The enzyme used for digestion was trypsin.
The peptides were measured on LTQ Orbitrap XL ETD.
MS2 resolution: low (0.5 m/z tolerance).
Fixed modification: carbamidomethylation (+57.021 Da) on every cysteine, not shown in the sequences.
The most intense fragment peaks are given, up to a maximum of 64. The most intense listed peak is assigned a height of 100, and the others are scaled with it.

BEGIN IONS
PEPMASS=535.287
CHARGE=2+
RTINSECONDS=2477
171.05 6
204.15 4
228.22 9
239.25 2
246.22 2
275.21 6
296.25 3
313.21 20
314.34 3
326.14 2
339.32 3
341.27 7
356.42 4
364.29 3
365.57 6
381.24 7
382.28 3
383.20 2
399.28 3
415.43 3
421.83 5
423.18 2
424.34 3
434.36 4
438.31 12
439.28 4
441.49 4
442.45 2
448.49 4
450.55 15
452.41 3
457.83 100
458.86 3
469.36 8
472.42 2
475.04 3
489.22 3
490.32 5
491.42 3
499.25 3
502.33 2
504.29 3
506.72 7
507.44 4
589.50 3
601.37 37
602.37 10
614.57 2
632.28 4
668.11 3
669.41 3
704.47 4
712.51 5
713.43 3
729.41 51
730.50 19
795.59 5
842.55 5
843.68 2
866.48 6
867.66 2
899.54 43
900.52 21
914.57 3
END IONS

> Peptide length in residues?
Residues: 10.

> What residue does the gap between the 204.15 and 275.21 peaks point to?
They sit 71.06 apart, and that matches alanine (A) (residue mass 71.04).

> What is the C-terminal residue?
Lysine, symbol K.

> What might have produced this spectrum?
GLGLQYYAGK
Probability correct: 99%

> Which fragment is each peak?
204.15	y2
228.22	b3
275.21	y3
313.21	a4
341.27	b4
438.31	y4
439.28	y4 M+1
450.55	y8++
452.41	b5-NH3
469.36	b5
601.37	y5
602.37	y5 M+1
729.41	y6
730.50	y6 M+1
795.59	b7
842.55	y7
843.68	y7 M+1
866.48	b8
867.66	b8 M+1
899.54	y8
900.52	y8 M+1

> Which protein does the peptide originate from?
glutamate dehydrogenase (NADP(+)) (TCDM_10134, V5AND5), residues 131 to 140.